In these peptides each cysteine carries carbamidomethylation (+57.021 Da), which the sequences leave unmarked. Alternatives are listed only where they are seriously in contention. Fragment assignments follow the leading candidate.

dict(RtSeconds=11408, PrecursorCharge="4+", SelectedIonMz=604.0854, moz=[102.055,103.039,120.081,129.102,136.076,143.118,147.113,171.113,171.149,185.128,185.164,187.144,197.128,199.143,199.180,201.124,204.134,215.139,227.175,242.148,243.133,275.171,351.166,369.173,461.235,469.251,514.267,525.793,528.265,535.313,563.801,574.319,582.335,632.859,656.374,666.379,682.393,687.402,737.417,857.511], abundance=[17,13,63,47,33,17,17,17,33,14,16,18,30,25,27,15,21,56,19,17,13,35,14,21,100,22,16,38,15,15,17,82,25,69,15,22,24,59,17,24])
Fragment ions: y1 147.113, y2 204.134, y3 275.171, y5 461.235, y6 574.319, y7 687.402, y9 857.511, b2 243.133, y1-H2O 129.102, b4-H2O 369.173, a1 102.055, a2 215.139, int. GL-CO 143.118, int. GL 171.113, int. AL 185.128, int. LL-CO 199.180, int. LS 201.124, int. LL 227.175, int. AGL 242.148, imm(F) 120.081
Peptide matches:
1) ELSGLGSALKNPFGNAGLLLGEAGK	90%
Mods: none
Calculated mass: 2412.3013 Da
Precursor mass error: +4.6 ppm
Backbone bonds with an ion: 8 of 24
Protein match: Very long-chain specific acyl-CoA dehydrogenase, mitochondrial (ACADVL, P49748)
Protein's organism: Homo sapiens
Measured neutral mass: 2412.312 Da

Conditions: Biological source: Homo sapiens. Recorded for this sample: material: prostate tissue (FFPE radical prostatectomy); extract: whole cell protein extract, SAX fractionated; method: Super-SILAC spike-in reference, Q Exactive. The digestion used trypsin. The technique used to fragment the peptides was HCD.